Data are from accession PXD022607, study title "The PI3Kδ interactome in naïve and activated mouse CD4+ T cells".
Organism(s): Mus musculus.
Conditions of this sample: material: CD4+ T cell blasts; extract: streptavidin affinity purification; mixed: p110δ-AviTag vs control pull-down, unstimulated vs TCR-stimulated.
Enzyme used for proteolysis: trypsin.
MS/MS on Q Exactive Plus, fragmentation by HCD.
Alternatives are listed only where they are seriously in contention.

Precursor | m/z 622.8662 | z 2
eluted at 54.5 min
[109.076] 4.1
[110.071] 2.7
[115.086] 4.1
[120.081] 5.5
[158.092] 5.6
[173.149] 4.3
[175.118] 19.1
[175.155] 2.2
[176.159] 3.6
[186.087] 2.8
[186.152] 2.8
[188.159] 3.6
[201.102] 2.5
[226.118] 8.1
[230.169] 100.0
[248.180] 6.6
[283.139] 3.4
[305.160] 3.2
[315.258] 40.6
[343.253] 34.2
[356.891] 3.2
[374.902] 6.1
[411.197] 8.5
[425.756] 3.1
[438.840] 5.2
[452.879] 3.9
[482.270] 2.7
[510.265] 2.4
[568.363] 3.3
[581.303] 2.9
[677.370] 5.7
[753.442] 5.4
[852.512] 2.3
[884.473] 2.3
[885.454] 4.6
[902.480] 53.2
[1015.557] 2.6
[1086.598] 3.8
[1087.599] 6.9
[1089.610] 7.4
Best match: (tmt)-IPQGQVAFR - 99%
Modified residues: a TMT 6/10/11-plex tag on the N-terminus; Chemical formula: C54[13C]4H94N15[15N]O14; Bonds covered: 5 of 8; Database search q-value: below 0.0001; Protein match: Breast cancer type 1 susceptibility protein homolog (Brca1, P48754); Position in protein: 1552-1560; Precursor neutral mass: 1243.718 Da
Fragment matches: 120.081: imm F, 158.092: y1-NH3, 175.118: y1, 186.087: internal QG, 226.118: internal PQ, 230.169: tag ion, 283.139: internal PQG, 305.160: y2-NH3, 315.258: a1, 343.253: b1, 411.197: internal PQGQ, 510.265: internal PQGQV, 568.363: b3, 581.303: internal PQGQVA, 677.370: y6, 753.442: b5, 852.512: b6, 885.454: y8-NH3, 902.480: y8